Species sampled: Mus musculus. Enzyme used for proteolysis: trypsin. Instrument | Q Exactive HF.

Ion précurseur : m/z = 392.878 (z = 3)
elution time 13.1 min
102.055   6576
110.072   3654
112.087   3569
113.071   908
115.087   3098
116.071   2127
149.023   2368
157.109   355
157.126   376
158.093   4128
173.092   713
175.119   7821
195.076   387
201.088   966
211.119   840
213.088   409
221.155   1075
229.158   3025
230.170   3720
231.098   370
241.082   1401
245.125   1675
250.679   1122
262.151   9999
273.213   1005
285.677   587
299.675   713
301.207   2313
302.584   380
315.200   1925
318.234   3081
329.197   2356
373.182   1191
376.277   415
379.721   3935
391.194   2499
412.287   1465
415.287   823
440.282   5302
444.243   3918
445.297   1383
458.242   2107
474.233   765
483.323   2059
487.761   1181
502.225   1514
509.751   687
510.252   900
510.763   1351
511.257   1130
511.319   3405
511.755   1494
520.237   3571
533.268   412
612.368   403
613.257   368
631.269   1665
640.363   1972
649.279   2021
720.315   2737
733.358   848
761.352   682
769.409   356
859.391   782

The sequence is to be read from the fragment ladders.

For the precursor at m/z 392.878 in charge state 3+, the neutral mass is 1175.612 Da.

The y series is read from the C-terminus and starts from water plus a proton (19.018):
y1 175.119: +156.101 = R
y2 262.151: +87.032 = S
y3 391.194: +129.043 = E
y4 520.237: +129.043 = E
y5 649.279: +129.042 = E
y6 720.315: +71.036 = A
Delta (MH+ - last y): 456.30 = a gap (could be A + R, or L/I + N, or Q + V, after taking off the terminal +229.16, in either order)

Result: [456.30]AEEESR, incomplete where a mass is shown.

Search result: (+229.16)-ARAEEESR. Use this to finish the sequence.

(+229.16)-AR accounts for the 456.30 gap (calc. 456.301).
Whole peptide: calculated 1175.610 Da, measured 1175.612.

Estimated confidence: 0.99
Fragment matches: y1 = 175.119 | y2 = 262.151 | y3 = 391.194 | y4 = 520.237 | y5 = 649.279 | y6 = 720.315 | b1 = 301.207 | b2^2 = 229.158 | b4^2 = 329.197 | b6^2 = 458.242 | y1-H2O = 157.109 | y1-NH3 = 158.093 | y2-NH3 = 245.125 | y3-H2O = 373.182 | y4-H2O = 502.225 | y5-H2O = 631.269 | y7-NH3 = 859.391 | b2-NH3 = 440.282 | b3-NH3 = 511.319 | b4-NH3 = 640.363 | b5-NH3 = 769.409 | a1 = 273.213 | AE-CO internal = 173.092 | AE internal = 201.088 | E immonium = 102.055 | R-NH3 immonium = 112.087 | whole tag = 230.170